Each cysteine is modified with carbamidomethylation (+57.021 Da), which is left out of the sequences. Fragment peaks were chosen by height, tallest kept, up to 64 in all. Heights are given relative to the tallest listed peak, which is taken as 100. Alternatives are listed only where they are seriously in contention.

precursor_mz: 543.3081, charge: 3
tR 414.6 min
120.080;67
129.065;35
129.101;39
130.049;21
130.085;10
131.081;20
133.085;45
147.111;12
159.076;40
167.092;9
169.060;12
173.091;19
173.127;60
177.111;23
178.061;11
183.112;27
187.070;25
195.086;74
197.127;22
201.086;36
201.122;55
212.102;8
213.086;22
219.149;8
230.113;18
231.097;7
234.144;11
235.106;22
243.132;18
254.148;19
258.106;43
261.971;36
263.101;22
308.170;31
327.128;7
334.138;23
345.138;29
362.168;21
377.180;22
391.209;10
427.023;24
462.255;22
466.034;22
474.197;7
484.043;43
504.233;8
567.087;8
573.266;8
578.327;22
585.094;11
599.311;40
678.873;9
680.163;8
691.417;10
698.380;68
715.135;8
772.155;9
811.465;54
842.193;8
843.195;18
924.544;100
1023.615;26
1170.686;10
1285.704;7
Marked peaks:
imm. F: 120.08
y(1)-18: 129.10
y(1)-17: 130.09
y(1): 147.11
a(2): 173.13
b(2)-18: 183.11
b(2): 201.12
internal SAA-18: 212.10
internal SAA: 230.11
y(2): 234.14
b(3)-18: 254.15
internal AAD: 258.11
internal ADF: 334.14
internal SAAD: 345.14
internal DFV: 362.17
y(4): 462.26
y(5): 599.31
y(12)^2+: 678.87
y(6): 698.38
y(7): 811.47
y(8): 924.54
y(9): 1023.62
y(10): 1170.69
y(11): 1285.70
Plausible peptides:
  ISAADFVLIVHDLSK | near certain
Precursor mass error: +2.7 ppm; Cleavages seen: 12 of 14; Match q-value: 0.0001; Protein: TrmE-type G domain-containing protein (TRIADDRAFT_53723, B3RPZ6); Location: 310-324; Measured neutral mass: 1626.902 Da

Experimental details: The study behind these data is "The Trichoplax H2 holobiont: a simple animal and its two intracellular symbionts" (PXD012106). Organism of origin: Trichoplax sp. H2. Recorded for this sample: material: whole animals. The digesting enzyme was trypsin. Data were collected with HCD fragmentation on Q Exactive.